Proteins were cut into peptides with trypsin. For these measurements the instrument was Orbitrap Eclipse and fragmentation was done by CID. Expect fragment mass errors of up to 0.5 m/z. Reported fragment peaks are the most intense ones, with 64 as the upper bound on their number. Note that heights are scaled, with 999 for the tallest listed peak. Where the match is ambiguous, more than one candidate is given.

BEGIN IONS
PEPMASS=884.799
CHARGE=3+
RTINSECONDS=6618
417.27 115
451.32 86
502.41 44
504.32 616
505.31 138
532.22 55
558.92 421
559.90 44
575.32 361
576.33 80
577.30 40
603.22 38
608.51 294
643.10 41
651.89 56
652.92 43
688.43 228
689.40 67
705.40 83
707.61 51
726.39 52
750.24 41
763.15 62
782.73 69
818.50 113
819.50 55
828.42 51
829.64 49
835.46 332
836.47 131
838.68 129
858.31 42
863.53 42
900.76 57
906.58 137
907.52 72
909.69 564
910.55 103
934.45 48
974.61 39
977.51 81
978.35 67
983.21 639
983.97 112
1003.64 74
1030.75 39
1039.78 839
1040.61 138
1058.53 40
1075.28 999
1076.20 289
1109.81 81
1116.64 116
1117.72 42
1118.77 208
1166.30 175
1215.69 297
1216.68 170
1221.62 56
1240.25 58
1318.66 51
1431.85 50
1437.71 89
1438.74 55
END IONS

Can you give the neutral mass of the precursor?
Applying (m/z − 1.00728) × 3 yields 2651.375 Da.

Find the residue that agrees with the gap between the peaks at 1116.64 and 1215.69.
Here the gap is 99.05, a match for valine (V) with its residue mass of 99.07.

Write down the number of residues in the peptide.
22 residues long.

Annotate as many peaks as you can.
1075.28 b18^2, 1039.78 b17^2, 983.21 b16^2, 504.32 y4, 909.69 b15^2, 558.92 b8^2, 575.32 y5, 835.46 y7, 1215.69 b9, 608.51 b9^2, 688.43 y6, 1118.77 b19^2, 1166.30 b20-18^2, 1216.68 b9 iso1, 505.31 y4 iso1, 906.58 y8, 836.47 y7 iso1, 838.68 b13^2, 1116.64 b8, 417.27 y3, 818.50 b5, 1437.71 y13, 705.40 b4, 1109.81 b19-18^2, 977.51 y9, 576.33 y5 iso1, 1003.64 b7, 907.52 y8 iso1, 689.40 y6 iso1, 1221.62 y11, 819.50 b5 iso1, 1438.74 y13 iso1, 707.61 b11-18^2, 1431.85 b11, 1030.75 b17-18^2

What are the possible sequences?
[TMTpro]-NSAQIANLVSEDEAAFLASLER (confident, 99%)

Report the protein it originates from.
Alanine--tRNA ligase, mitochondrial (AARS2, Q5JTZ9), residues 393 to 414.